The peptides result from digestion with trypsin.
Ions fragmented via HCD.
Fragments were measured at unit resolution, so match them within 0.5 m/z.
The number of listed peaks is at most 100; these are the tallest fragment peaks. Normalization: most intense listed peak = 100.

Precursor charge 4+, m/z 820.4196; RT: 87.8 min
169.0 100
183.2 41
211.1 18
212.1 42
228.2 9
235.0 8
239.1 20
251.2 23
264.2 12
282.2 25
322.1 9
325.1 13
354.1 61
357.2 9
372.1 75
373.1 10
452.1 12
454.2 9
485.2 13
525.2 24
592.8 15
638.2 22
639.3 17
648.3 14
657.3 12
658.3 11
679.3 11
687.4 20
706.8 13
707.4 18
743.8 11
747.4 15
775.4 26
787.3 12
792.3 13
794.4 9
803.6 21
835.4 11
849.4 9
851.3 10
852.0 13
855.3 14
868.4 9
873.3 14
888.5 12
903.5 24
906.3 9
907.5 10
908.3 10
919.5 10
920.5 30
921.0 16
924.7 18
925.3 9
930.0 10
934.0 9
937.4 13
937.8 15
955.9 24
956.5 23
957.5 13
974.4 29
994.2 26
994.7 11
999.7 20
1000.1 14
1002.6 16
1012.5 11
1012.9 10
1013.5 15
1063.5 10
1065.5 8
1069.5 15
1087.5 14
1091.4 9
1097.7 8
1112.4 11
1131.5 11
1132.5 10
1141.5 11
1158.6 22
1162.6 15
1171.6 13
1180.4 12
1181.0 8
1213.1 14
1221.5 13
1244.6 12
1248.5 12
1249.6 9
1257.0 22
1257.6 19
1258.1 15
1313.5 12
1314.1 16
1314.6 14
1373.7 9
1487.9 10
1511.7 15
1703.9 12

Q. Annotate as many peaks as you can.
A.
169.0 b(2)+
235.0 y(2)+
264.2 b(3)-H2O+
282.2 b(3)+
354.1 y(3)-H2O+
372.1 y(3)+
373.1 y(3)+ isotope
485.2 y(4)+
592.8 b(11)++
648.3 y(12)++
657.3 y(6)+
706.8 b(13)++
855.3 y(8)-H2O+
873.3 y(8)+
919.5 b(9)+
934.0 y(17)++
956.5 y(9)-H2O+
957.5 y(9)-H2O+ isotope
974.4 y(9)+
1087.5 y(10)+
1158.6 y(11)+
1181.0 y(21)++
1511.7 y(14)+

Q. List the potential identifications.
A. APLPNLEALHQVEIELSEHALTTDTAIHTD - almost certain, 99%